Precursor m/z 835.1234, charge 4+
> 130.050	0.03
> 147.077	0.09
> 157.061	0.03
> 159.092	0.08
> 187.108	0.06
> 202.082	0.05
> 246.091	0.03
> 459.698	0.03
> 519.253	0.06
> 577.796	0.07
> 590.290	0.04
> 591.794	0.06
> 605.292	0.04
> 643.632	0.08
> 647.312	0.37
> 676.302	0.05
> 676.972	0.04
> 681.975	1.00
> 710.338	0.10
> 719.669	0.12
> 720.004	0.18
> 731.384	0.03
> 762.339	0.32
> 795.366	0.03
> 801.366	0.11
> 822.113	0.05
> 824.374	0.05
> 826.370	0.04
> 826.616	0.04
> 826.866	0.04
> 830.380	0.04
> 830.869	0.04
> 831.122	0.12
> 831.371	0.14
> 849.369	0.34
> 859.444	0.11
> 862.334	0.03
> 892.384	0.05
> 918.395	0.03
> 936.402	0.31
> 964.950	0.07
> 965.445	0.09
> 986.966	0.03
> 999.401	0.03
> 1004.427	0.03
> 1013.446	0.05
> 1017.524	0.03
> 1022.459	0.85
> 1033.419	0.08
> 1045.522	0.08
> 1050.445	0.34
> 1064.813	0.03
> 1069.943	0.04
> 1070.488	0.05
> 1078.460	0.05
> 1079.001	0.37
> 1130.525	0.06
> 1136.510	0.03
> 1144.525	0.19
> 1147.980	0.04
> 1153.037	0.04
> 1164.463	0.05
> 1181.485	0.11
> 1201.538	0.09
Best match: DVVRNFQWHMERSQDDIMNSSDGARESQ
Match probability: 0.99
Mods: none | Molecular formula: C136H209N45O50S2 | Precursor mass error: +0.3 ppm | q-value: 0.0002 | Protein: Longitudinals lacking protein-like isoform X1 (LOC113498135, A0A7E5VZW9) | Organism: Trichoplusia ni | Residues whose order the peaks leave open: D1-F6, M10-Q14, R25-S27
Peak identities: y1 at 147.077, y4 at 519.253, y5 at 590.290, y6 at 647.312, y7 at 762.339, y8 at 849.369, y9 at 936.402, y10 at 1050.445, y11 at 1181.485, y19^2 at 1078.460, b6 at 731.384, b7 at 859.444, b8 at 1045.522, b9^2 at 591.794, b14^3 at 605.292, b15^2 at 964.950, b15^3 at 643.632, b16^2 at 1022.459, b16^3 at 681.975, b17^2 at 1079.001, b17^3 at 719.669, b18^2 at 1144.525, b19^2 at 1201.538, b19^3 at 801.366, b20^3 at 830.380, y1-NH3 at 130.050, y9-H2O at 918.395, y9-H2O^2 at 459.698, y10-NH3 at 1033.419, y11-NH3 at 1164.463, y18-NH3^2 at 1004.427, y19-NH3^2 at 1069.943, b16-H2O^2 at 1013.446, b17-NH3^2 at 1070.488, a2 at 187.108, a8 at 1017.524, precursor-NH3^4 at 830.869, NS internal at 202.082, MN internal at 246.091, imm(W) at 159.092, b17^3 M+1 at 720.004, precursor-NH3^4 M+1 at 831.122, precursor-NH3^4 M+2 at 831.371, b15^2 M+1 at 965.445

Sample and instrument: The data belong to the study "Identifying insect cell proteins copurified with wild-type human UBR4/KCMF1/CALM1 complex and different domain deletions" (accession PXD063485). The analysed material came from Trichoplusia ni. Experimental condition: strain: High Five cells; material: purified recombinant human UBR4/KCMF1/CALM1 complex with copurified insect proteins; extract: HisTrap affinity and size-exclusion purification. The proteins had been digested by Asp-N. Peptides were fragmented with HCD and the spectra were recorded on Orbitrap Exploris 480.